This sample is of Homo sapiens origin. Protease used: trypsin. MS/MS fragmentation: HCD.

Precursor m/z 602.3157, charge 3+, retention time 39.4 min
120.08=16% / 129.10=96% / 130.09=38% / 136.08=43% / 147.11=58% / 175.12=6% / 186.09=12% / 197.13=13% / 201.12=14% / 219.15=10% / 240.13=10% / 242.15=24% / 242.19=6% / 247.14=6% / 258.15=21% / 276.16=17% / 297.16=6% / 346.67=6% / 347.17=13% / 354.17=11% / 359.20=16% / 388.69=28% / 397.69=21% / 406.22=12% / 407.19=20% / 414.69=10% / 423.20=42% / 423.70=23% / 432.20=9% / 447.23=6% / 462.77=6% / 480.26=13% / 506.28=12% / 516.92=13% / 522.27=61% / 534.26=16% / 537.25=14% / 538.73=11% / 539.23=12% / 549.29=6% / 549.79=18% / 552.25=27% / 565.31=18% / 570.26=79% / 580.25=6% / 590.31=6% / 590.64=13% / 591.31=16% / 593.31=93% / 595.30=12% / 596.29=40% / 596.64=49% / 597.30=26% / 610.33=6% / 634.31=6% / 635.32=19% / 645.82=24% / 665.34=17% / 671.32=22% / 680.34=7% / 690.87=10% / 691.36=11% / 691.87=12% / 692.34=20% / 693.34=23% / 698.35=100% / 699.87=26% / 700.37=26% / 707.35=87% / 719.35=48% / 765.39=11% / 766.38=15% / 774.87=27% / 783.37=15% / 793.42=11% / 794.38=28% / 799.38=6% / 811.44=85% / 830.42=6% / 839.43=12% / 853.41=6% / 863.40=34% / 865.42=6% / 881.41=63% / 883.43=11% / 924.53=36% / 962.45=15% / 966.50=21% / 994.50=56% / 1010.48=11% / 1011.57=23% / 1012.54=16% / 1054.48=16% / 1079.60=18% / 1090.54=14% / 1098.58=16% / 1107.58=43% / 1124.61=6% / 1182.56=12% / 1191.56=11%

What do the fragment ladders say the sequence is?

Precursor m/z 602.3157 at 3+ works out to 1803.925 Da neutral mass.

Reading from the C-terminal end, the y series starts at water plus a proton (19.018):
y1 147.11: +128.09 = K
y2 276.16: +129.05 = E
y3 407.19: +131.03 = M
y4 570.26: +163.07 = Y
y5 698.35: +128.09 = K
y6 811.44: +113.09 = L/I
y7 924.53: +113.09 = L/I
y8 1011.57: +87.04 = S
The whole peptide (MH+) lies 793.36 above the last y ion, matching a gap of unknown composition

The b-ion series, read from the N-terminus, with a start of 1.007 (one proton):
b? 359.20: +358.19 = a gap of unknown composition
b? 522.27: +163.07 = Y
b? 593.31: +71.04 = A
b? 707.35: +114.04 = N
b? 794.38: +87.03 = S
b? 881.41: +87.03 = S
b? 994.50: +113.09 = L/I
b? 1107.58: +113.08 = L/I

Combined: [gap 358.19]YANSSLLKYMEK. These steps give only the mass of each gap. Leu and Ile weigh the same, so both are written L.

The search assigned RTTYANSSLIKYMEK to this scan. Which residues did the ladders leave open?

RTT accounts for the 358.19 gap (calc. 358.196).
Total: 1803.919 Da calculated, 1803.925 Da from the precursor.

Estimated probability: 0.99
Assigned peaks: 147.11 -> y1, 276.16 -> y2, 407.19 -> y3, 570.26 -> y4, 698.35 -> y5, 811.44 -> y6, 406.22 -> y6++, 924.53 -> y7, 462.77 -> y7++, 1011.57 -> y8, 506.28 -> y8++, 1098.58 -> y9, 549.79 -> y9++, 359.20 -> b3, 522.27 -> b4, 593.31 -> b5, 297.16 -> b5++, 707.35 -> b6, 354.17 -> b6++, 794.38 -> b7, 397.69 -> b7++, 881.41 -> b8, 994.50 -> b9, 1107.58 -> b10, 699.87 -> b12++, 765.39 -> b13++, 129.10 -> y1-H2O, 130.09 -> y1-NH3, 258.15 -> y2-H2O, 552.25 -> y4-H2O, 680.34 -> y5-H2O, 793.42 -> y6-H2O, 388.69 -> b7-H2O++, 863.40 -> b8-H2O, 432.20 -> b8-H2O++, 690.87 -> b12-H2O++, 691.36 -> b12-NH3++, 565.31 -> a5, 766.38 -> a7, 853.41 -> a8, 966.50 -> a9, 596.64 -> p-NH3+++, 186.09 -> internal AN, 201.12 -> internal SL, 242.19 -> internal IK, 136.08 -> immonium Y, 691.87 -> b12-NH3++ 13C, 700.37 -> b12++ 13C